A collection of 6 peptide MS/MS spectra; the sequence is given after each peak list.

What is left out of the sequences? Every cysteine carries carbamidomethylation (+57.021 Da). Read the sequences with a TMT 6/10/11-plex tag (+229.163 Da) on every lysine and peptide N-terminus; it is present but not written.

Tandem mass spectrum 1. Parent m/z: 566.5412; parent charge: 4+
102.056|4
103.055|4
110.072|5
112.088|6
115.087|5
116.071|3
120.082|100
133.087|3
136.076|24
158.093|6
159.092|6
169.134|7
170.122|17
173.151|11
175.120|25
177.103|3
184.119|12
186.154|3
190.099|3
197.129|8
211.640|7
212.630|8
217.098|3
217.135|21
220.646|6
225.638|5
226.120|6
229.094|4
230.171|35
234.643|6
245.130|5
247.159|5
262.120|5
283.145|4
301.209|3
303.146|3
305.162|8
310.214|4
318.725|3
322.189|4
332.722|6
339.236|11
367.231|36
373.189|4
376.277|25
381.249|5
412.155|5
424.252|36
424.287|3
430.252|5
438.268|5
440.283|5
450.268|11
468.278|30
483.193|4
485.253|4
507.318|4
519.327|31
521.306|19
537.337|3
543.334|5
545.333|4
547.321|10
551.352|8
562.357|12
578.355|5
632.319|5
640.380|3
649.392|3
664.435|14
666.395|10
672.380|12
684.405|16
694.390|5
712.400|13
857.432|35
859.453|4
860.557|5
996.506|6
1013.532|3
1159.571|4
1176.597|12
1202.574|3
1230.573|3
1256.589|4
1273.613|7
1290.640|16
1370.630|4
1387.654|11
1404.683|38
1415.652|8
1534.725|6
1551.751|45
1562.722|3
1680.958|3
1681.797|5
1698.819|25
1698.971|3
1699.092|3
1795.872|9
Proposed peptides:
  HTPFFNNYRPQFYFR (very strong)
Fragment ions:
110.072 immonium H
112.088 immonium R-NH3
120.082 immonium F
136.076 immonium Y
158.093 y_1-NH3
175.120 y_1
184.119 b_1 2+
217.135 internal-PF-CO
225.638 b_2-H2O 2+
226.120 internal-PQ
229.094 internal-NN
230.171 whole tag
234.643 b_2 2+
245.130 internal-PF
262.120 internal-FN
305.162 y_2-NH3
322.189 y_2
339.236 a_1
367.231 b_1
373.189 internal-PQF
440.283 a_2
450.268 b_2-H2O
468.278 b_2
485.253 y_3
537.337 a_3
547.321 b_3-H2O
632.319 y_4
684.405 a_4
694.390 b_4-H2O
712.400 b_4
857.432 y_6
996.506 y_7-NH3
1013.532 y_7
1159.571 y_8-NH3
1176.597 y_8
1273.613 y_9-NH3
1290.640 y_9
1387.654 y_10-NH3
1404.683 y_10
1534.725 y_11-NH3
1551.751 y_11
1681.797 y_12-NH3
1698.819 y_12
1795.872 y_13

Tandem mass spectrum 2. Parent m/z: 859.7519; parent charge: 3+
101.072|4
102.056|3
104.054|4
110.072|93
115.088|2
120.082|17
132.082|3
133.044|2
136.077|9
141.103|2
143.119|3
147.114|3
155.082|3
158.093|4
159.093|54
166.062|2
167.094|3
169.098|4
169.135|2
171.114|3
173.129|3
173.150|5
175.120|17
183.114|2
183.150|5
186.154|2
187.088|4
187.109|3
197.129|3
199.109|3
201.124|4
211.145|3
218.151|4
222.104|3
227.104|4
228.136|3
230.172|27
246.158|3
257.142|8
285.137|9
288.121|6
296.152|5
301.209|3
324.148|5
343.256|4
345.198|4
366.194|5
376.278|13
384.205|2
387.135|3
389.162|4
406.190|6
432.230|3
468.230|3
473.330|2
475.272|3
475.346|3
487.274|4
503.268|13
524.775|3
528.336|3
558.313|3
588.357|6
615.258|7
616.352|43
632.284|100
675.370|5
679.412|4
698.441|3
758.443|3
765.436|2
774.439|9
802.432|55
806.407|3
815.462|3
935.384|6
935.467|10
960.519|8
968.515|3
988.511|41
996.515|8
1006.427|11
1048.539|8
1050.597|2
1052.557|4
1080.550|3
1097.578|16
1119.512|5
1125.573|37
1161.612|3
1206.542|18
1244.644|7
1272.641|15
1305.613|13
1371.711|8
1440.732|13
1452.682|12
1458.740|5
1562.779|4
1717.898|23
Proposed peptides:
  DSALWWHFVSLASTDPECAR (very strong)
Fragment ions:
102.056 immonium E
110.072 immonium H
120.082 immonium F
133.044 immonium C(cam)
158.093 y_1-NH3
159.093 immonium W
169.098 internal-VS-H2O
173.129 internal-SL-CO
175.120 y_1
183.114 internal-SL-H2O
187.109 internal-VS
199.109 internal-PE-CO
201.124 internal-SL
227.104 internal-PE
230.172 whole tag
246.158 y_2
257.142 internal-HF-CO
285.137 internal-HF
296.152 internal-WH-CO
324.148 internal-WH
345.198 b_1
384.205 internal-HFV
387.135 internal-PEC
389.162 y_3-NH3
406.190 y_3
432.230 b_2
475.272 a_3
503.268 b_3
588.357 a_4
615.258 y_5-NH3
616.352 b_4
632.284 y_5
774.439 a_5
802.432 b_5
935.384 y_8
960.519 a_6
988.511 b_6
1006.427 y_9
1097.578 a_7
1119.512 y_10
1125.573 b_7
1206.542 y_11
1244.644 a_8
1272.641 b_8
1305.613 y_12
1371.711 b_9
1440.732 b_10-H2O
1452.682 y_13
1458.740 b_10

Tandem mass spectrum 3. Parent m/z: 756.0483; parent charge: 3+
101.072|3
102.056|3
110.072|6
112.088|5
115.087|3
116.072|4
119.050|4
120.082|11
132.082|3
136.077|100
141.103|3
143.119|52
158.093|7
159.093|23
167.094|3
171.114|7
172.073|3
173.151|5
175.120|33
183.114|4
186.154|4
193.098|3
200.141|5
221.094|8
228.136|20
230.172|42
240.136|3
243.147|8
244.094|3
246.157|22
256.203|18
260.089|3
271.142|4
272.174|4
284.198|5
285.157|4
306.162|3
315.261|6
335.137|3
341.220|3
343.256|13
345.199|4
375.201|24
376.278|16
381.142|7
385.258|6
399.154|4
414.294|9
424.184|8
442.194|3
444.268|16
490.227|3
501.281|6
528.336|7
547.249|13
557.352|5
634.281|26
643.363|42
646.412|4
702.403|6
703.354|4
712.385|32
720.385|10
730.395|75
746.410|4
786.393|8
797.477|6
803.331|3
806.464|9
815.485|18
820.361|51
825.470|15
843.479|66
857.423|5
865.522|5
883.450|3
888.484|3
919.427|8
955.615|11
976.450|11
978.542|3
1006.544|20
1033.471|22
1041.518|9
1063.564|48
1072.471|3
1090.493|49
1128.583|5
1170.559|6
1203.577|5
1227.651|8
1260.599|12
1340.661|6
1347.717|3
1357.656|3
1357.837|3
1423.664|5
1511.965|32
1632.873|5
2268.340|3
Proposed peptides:
  IANDSIYGLGGGVWSGDEAR (very strong)
Fragment ions:
102.056 immonium E
112.088 immonium R-NH3
136.077 immonium Y
143.119 internal-GL-CO
158.093 y_1-NH3
159.093 immonium W
171.114 internal-GL
172.073 internal-GGG
175.120 y_1
193.098 internal-YG-CO
221.094 internal-YG
228.136 internal-GLG
230.172 whole tag
246.157 y_2
260.089 internal-SGD
271.142 internal-GGGV
285.157 internal-GLGG
315.261 a_1
343.256 b_1
375.201 y_3
414.294 b_2
490.227 y_4
528.336 b_3
547.249 y_5
634.281 y_6
643.363 b_4
702.403 a_5
712.385 b_5-H2O
730.395 b_5
803.331 y_7-NH3
815.485 a_6
820.361 y_7
825.470 b_6-H2O
843.479 b_6
919.427 y_8
976.450 y_9
978.542 a_7
1006.544 b_7
1033.471 y_10
1063.564 b_8
1090.493 y_11
1203.577 y_12
1260.599 y_13
1347.717 b_12
1423.664 y_14
1632.873 b_14

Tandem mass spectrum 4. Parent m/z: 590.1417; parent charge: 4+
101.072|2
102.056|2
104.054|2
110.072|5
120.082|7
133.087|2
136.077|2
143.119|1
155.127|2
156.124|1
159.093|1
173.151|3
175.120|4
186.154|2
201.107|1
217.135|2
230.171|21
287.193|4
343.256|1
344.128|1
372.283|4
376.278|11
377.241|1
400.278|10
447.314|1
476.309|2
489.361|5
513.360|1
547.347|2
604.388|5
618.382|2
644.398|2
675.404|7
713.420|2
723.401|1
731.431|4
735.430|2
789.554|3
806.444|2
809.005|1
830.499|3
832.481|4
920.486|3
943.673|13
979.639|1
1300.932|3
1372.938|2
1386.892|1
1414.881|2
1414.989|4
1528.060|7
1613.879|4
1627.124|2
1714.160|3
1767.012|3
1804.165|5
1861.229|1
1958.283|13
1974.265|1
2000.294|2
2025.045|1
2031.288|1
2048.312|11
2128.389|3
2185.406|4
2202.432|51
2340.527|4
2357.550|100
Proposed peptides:
  GLPFSVLNKPLKK (very strong)
Fragment ions:
120.082 immonium F
230.171 whole tag
287.193 b_1
372.283 a_2
376.278 y_1
400.278 b_2
644.398 b_4
713.420 b_5-H2O
731.431 b_5
830.499 b_6
943.673 y_4
979.639 y_11 2+
1300.932 y_5
1386.892 a_9
1414.881 b_9
1528.060 y_7
1627.124 y_8
1714.160 y_9
1861.229 y_10
1958.283 y_11
2357.550 p

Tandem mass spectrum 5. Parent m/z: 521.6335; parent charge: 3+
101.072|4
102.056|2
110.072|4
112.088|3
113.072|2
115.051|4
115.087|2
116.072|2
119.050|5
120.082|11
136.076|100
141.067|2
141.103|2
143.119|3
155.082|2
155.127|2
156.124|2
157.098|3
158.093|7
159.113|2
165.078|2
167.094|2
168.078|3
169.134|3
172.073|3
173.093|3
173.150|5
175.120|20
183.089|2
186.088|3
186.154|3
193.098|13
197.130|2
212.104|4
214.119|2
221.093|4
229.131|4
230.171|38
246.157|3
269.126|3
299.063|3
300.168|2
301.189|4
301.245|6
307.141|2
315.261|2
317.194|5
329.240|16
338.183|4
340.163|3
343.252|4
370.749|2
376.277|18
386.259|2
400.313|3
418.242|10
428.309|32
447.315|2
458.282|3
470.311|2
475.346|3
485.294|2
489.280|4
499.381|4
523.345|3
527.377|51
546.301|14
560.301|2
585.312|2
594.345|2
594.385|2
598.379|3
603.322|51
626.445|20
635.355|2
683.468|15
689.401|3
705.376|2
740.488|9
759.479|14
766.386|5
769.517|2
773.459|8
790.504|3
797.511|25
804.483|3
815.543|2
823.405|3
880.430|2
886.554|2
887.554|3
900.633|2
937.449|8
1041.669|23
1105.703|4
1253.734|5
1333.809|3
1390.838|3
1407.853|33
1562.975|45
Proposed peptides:
  VVVVGGGYGGATAAR (very strong)
Fragment ions:
112.088 immonium R-NH3
115.051 internal-GG
136.076 immonium Y
155.082 internal-AT-H2O
157.098 internal-VG
158.093 y_1-NH3
172.073 internal-GGG
173.093 internal-AT
175.120 y_1
186.088 internal-GGA
193.098 internal-GY-CO
214.119 internal-VGG
221.093 internal-GY
229.131 y_2-NH3
230.171 whole tag
246.157 y_2
300.168 y_3-NH3
301.245 a_1
317.194 y_3
329.240 b_1
400.313 a_2
418.242 y_4
428.309 b_2
489.280 y_5
499.381 a_3
527.377 b_3
546.301 y_6
585.312 y_7-H2O
603.322 y_7
626.445 b_4
683.468 b_5
740.488 b_6
766.386 y_8
769.517 a_7
797.511 b_7
823.405 y_9
880.430 y_10
937.449 y_11

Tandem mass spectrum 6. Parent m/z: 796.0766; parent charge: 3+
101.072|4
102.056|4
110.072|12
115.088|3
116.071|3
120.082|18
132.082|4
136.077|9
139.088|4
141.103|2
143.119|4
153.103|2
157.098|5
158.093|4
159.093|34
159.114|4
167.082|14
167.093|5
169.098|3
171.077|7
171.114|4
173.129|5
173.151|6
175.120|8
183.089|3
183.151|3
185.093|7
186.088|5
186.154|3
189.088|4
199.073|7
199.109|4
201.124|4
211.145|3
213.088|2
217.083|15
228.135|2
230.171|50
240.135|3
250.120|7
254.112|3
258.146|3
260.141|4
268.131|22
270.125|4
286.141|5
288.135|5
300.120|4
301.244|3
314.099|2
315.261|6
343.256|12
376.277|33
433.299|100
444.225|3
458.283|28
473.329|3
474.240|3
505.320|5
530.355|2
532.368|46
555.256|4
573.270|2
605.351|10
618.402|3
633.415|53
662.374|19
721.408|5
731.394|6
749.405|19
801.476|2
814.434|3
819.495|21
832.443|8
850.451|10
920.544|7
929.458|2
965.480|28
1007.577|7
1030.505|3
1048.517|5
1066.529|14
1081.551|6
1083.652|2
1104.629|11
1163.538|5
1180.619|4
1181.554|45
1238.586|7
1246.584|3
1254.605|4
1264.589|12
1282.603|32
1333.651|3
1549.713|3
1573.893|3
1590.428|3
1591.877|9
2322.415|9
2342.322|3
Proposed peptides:
  IDFGSTDTDTPSTWTVGK (very strong)
Fragment ions:
120.082 immonium F
157.098 internal-VG
159.093 immonium W
167.082 internal-PS-H2O
171.077 internal-ST-H2O
171.114 internal-TP-CO
173.129 internal-TV-CO
185.093 internal-PS
189.088 internal-ST
199.073 internal-TD-H2O
199.109 internal-TP
201.124 internal-TV
217.083 internal-TD
230.171 whole tag
240.135 internal-TVG-H2O
258.146 internal-TVG
260.141 internal-TW-CO
268.131 internal-TPS-H2O
270.125 internal-TW-H2O
286.141 internal-TPS
288.135 internal-TW
315.261 a_1
343.256 b_1
376.277 y_1
433.299 y_2
444.225 internal-WTVG
458.283 b_2
532.368 y_3
573.270 internal-PSTWT
605.351 b_3
633.415 y_4
662.374 b_4
721.408 a_5
731.394 b_5-H2O
749.405 b_5
819.495 y_5
832.443 b_6-H2O
850.451 b_6
920.544 y_6
965.480 b_7
1007.577 y_7
1048.517 b_8-H2O
1066.529 b_8
1104.629 y_8
1163.538 b_9-H2O
1181.554 b_9
1254.605 a_10
1264.589 b_10-H2O
1282.603 b_10

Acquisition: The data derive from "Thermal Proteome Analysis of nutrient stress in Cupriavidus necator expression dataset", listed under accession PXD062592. Sample from Cupriavidus necator H16. Protease used: trypsin. MS/MS acquired on Q Exactive. Processing: isotope clusters collapsed and converted to charge 1; other peaks left as measured.